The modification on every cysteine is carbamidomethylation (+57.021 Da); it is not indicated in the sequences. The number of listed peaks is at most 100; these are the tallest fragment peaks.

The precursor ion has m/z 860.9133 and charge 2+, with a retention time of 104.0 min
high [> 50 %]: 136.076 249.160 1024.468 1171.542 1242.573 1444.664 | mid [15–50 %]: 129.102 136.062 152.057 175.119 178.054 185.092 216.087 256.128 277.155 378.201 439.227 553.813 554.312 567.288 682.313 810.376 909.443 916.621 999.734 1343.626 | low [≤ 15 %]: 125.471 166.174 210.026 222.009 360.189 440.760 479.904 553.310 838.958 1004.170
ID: IYTTAFDVQDQTYR, 99%
Formula: C77H113N19O26; Calculated mass: 1719.8104 Da; Cleavages seen: 11 of 13; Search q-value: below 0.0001; Neutral mass: 1719.812 Da; Order not fixed by the main ion series: I1-Y2, T12-Y13
Interpreted peaks: imm Y 136.076 | y1+ 175.119 | a2+ 249.160 | b2+ 277.155 | b3-H2O+ 360.189 | b3+ 378.201 | y3+ 439.227 | y4+ 567.288 | y5+ 682.313 | y6+ 810.376 | y7+ 909.443 | y8+ 1024.468 | y9+ 1171.542 | y10+ 1242.573 | y11+ 1343.626 | y12+ 1444.664

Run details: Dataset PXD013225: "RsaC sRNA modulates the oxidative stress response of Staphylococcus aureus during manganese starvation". Species sampled: Staphylococcus aureus. Protease used: trypsin.